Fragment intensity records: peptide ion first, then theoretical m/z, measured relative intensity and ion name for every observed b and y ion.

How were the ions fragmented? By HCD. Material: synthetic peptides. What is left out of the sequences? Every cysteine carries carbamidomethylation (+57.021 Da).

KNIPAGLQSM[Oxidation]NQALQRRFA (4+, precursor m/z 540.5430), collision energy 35
227.145	3	b4²⁺
237.123	2	y2
243.145	6	b2
262.663	2	b5²⁺
291.174	4	b6²⁺
339.196	20	y5²⁺
347.716	4	b7²⁺
356.229	37	b3
393.224	4	y3
395.738	4	y6²⁺
431.256	11	y7²⁺
446.563	2	y11³⁺
453.282	5	b4
455.261	3	b9²⁺
495.286	10	y8²⁺
524.319	11	b5
552.307	35	y9²⁺
581.341	100	b6
601.981	3	y16³⁺
625.825	17	y10²⁺
669.341	62	y11²⁺
677.384	4	y5
694.425	22	b7
733.370	41	y12²⁺
818.423	5	y14²⁺

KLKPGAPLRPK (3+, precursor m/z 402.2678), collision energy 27
147.113	1	y1
242.186	10	b2
244.166	3	y2
262.681	1	b5²⁺
298.200	7	b6²⁺
305.705	100	y5²⁺
341.224	5	y6²⁺
346.726	3	b7²⁺
370.281	3	b3
400.267	8	y3
403.268	1	b8²⁺
418.261	45	y8²⁺
481.319	3	b9²⁺
482.309	28	y9²⁺
513.351	23	y4
524.355	2	b5
529.845	1	b10²⁺
538.851	24	y10²⁺
595.393	17	b6
610.404	75	y5
681.441	4	y6
738.462	6	y7
835.515	22	y8

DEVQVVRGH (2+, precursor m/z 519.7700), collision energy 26
156.077	24	y1
213.098	9	y2
245.077	88	b2
344.145	28	b3
348.201	19	y6²⁺
369.199	22	y3
397.735	65	y7²⁺
462.257	8	y8²⁺
468.268	46	y4
472.204	18	b4
567.336	62	y5
571.272	11	b5
695.395	100	y6
794.463	29	y7
826.442	12	b7
883.463	16	b8